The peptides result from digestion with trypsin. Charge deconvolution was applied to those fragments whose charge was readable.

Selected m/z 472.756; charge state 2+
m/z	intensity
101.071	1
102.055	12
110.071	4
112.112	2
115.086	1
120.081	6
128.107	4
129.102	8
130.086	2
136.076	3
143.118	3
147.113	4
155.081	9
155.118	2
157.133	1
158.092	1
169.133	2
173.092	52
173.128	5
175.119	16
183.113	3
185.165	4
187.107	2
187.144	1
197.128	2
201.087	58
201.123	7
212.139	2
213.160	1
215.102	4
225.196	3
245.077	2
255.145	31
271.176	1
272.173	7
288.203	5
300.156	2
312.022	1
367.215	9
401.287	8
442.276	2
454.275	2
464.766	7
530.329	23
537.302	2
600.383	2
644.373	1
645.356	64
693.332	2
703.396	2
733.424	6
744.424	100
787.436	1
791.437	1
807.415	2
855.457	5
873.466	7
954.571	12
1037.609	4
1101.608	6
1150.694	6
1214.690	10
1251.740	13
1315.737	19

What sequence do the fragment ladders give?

The precursor, m/z 472.756 with charge state 2+, has neutral mass 943.497 Da.

y series, read from the C-terminus, starting from water plus a proton (19.018):
y1 175.119: +156.101 = R
y2 288.203: +113.084 = L/I
y3 401.287: +113.084 = L/I
y4 530.329: +129.042 = E
y5 645.356: +115.027 = D
y6 744.424: +99.068 = V
y7 873.466: +129.042 = E
Between the last y ion and the whole peptide (MH+): 71.04 = A

Take a proton (1.007) as the start and read the b series from the N-terminus:
b2 201.087: +200.080 = a gap that could be A + E
b3 300.156: +99.069 = V

The assignment is AEVDELLR, and calculation gives its mass as 943.497 Da. The mass differences alone cannot distinguish L from I.

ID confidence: 99%
Annotation: 102.06 is E immonium | 158.09 is y1-NH3 | 173.09 is a2 | 175.12 is y1 | 187.11 is internal VD-CO | 201.09 is b2 | 215.10 is internal VD | 245.08 is internal DE | 271.18 is y2-NH3 | 288.20 is y2 | 300.16 is b3 | 401.29 is y3 | 530.33 is y4 | 645.36 is y5 | 744.42 is y6 | 855.46 is y7-H2O | 873.47 is y7